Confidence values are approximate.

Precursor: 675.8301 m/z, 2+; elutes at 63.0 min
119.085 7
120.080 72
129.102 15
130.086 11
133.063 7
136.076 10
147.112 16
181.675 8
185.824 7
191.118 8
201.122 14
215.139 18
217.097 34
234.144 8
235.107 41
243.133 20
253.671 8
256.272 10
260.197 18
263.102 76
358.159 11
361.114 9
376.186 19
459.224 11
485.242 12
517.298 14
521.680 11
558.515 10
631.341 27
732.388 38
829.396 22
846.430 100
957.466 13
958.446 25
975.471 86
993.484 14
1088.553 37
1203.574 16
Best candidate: FDLENTNQELK, confident, 99%
Molecular formula: C58H91N15O22
Precursor error: -0.5 ppm
Matched intensity: 79%
Bonds covered: 9 of 10
Observed mass: 1349.646 Da
Assigned peaks: 147.112 y1, 260.197 y2, 517.298 y4, 631.341 y5, 732.388 y6, 846.430 y7, 975.471 y8, 1088.553 y9, 1203.574 y10, 263.102 b2, 376.186 b3, 129.102 y1-H2O, 130.086 y1-NH3, 829.396 y7-NH3, 957.466 y8-H2O, 958.446 y8-NH3, 235.107 a2, 215.139 internal LE-CO, 243.133 internal LE, 358.159 internal DLE, 120.080 imm F

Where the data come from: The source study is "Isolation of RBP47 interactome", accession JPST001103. The sample under study is from Arabidopsis thaliana. Sample conditions: material: leaf; extract: anti-GFP immunoprecipitate, on-bead tryptic digest. Digestion enzyme: trypsin. Data acquired on LTQ Orbitrap.